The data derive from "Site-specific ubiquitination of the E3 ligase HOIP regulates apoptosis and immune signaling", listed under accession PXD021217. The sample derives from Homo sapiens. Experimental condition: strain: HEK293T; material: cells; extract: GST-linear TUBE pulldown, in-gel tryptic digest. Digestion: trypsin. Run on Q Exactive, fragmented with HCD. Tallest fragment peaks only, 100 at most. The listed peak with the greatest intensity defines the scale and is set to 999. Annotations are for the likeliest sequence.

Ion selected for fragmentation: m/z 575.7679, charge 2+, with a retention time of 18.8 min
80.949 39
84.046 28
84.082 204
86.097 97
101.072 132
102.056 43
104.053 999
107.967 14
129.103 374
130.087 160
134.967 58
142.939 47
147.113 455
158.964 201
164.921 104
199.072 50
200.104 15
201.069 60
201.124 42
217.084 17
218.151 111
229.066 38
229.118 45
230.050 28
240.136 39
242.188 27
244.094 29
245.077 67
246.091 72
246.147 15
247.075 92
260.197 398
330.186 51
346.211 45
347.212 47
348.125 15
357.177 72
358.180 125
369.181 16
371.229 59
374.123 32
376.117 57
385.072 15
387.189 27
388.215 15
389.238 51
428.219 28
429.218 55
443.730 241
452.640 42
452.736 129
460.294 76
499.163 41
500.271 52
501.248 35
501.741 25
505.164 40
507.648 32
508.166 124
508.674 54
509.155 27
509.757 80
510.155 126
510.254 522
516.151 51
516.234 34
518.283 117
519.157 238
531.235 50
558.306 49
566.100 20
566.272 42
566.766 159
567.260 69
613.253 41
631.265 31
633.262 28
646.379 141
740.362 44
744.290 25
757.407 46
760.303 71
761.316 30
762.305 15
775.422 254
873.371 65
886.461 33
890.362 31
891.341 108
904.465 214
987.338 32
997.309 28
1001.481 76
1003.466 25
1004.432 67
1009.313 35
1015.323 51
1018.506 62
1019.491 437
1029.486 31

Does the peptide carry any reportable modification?
Yes. What should be reported: deamidation on N2.

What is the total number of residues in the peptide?
9 residues.

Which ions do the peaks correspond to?
  147.11 y1
  260.20 y2
  389.24 y3
  518.28 y4
  646.38 y5
  775.42 y6
  388.22 y6++
  904.47 y7
  452.74 y7++
  1019.49 y8
  510.25 y8++
  247.08 b2
  376.12 b3
  505.16 b4
  633.26 b5
  762.31 b6
  891.34 b7
  1004.43 b8
  129.10 y1-H2O
  130.09 y1-NH3
  242.19 y2-H2O
  371.23 y3-H2O
  500.27 y4-H2O
  757.41 y6-H2O
  886.46 y7-H2O
  443.73 y7-H2O++
  1001.48 y8-H2O
  501.74 y8-NH3++
  229.07 b2-H2O
  230.05 b2-NH3
  744.29 b6-H2O
  348.13 a3
  566.77 prec-H2O++
  567.26 prec-NH3++
  217.08 N(deam)E-CO internal
  245.08 N(deam)E internal
  374.12 N(deam)EE internal
  387.19 EEK internal
  516.23 EEKE internal
  84.05 immonium E-H2O
  84.08 immonium K-NH3
  86.10 immonium L/I
  102.06 immonium E
  104.05 immonium M

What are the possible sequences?
1) MN(deam)EEKEELK, confident

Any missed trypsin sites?
Yes: after K5 (1 in all).